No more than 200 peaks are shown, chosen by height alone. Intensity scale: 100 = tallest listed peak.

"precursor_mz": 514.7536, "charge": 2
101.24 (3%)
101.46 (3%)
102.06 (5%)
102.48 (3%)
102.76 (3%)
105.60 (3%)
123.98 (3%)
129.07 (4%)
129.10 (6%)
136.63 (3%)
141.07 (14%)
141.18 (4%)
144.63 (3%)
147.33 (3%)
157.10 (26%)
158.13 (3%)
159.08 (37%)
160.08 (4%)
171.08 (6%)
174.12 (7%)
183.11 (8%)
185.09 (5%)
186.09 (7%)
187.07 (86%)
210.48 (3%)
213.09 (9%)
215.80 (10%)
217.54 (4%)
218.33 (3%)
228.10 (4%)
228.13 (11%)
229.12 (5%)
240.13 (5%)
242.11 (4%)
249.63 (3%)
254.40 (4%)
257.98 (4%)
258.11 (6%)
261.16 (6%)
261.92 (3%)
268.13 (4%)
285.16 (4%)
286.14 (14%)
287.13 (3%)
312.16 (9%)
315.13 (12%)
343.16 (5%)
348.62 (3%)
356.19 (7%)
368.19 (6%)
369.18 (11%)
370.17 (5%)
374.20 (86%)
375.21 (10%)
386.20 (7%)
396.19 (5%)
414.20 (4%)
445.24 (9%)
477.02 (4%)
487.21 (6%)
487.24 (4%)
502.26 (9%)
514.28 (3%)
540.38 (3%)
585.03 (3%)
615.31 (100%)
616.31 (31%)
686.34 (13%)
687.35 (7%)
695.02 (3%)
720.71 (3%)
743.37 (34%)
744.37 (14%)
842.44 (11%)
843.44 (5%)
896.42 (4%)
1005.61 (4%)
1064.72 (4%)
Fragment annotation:
y7	615.31
y4	374.20
b2	187.07
a2	159.08
y9	743.37
y7 13C	616.31
internal-VG	157.10
b3	286.14
y9 13C	744.37
y8	686.34
internal-VGA	228.13
y10	842.44
y4 13C	375.21
y5	445.24
y6	502.26
y4-H2O	356.19
a5	386.20
y8 13C	687.35
y1-H2O	129.10
y3	261.16
internal-P(ox)G	171.08
b4	343.16
internal-EV	229.12
y10 13C	843.44
imm. E	102.06
internal-AP(ox)	185.09
b5-H2O	396.19
internal-GA	129.07
b5	414.20
internal-GAP(ox)	242.11
a2 13C	160.08
b3-H2O	268.13
internal-P(ox)GG	228.10
Top hit: GEVGAP(ox)GAP(ox)GGK 0.90
Modified residues: oxidation on P6 and oxidation on P9 | Error: -0.8 ppm | Cleavages seen: 8 of 11 | Protein match: Collagen alpha-1(III) chain (Col3a1, P08121) | Location: 662-673 | Observed mass: 1027.493 Da

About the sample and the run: Organisms in this study: Homo sapiens and Mus musculus. The sample: strain: HEp3; material: tumor xenograft; health: head and neck squamous cell carcinoma; tumor state: dormant; extract: decellularized ECM-enriched insoluble fraction. The enzyme used for digestion was trypsin. Spectra were acquired on LTQ Orbitrap Velos.